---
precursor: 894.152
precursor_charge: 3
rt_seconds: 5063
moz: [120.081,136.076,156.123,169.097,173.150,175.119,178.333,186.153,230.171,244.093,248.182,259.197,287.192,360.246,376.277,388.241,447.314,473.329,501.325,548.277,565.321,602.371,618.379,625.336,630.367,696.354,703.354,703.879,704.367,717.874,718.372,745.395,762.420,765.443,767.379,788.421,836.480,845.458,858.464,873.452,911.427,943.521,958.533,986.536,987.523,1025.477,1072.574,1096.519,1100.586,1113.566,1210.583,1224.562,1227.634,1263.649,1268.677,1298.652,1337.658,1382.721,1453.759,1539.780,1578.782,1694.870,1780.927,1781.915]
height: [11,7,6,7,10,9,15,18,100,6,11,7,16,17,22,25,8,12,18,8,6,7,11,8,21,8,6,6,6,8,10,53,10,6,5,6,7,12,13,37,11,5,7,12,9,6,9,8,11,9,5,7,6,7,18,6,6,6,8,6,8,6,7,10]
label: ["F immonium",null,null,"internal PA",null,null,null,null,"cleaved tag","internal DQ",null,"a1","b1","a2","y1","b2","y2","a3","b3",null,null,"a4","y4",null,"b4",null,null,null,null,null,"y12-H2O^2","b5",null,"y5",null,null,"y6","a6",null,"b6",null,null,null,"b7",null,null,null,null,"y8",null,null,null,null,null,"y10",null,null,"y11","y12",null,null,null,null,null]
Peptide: [+229.1629]-GTLEDQIIQANPALEAFGNAK[+229.1629] plus a sodium ion in place of a proton (+21.982 Da), site not determined
Estimated probability: 90%
Measured neutral mass: 2679.434 Da

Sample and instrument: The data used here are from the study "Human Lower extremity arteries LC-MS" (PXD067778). In terms of species, the sample is from Homo sapiens. Recorded for this sample: material: lower extremity artery. Proteolysis was carried out with trypsin. Fragmentation by HCD; spectra measured on TripleTOF 5600.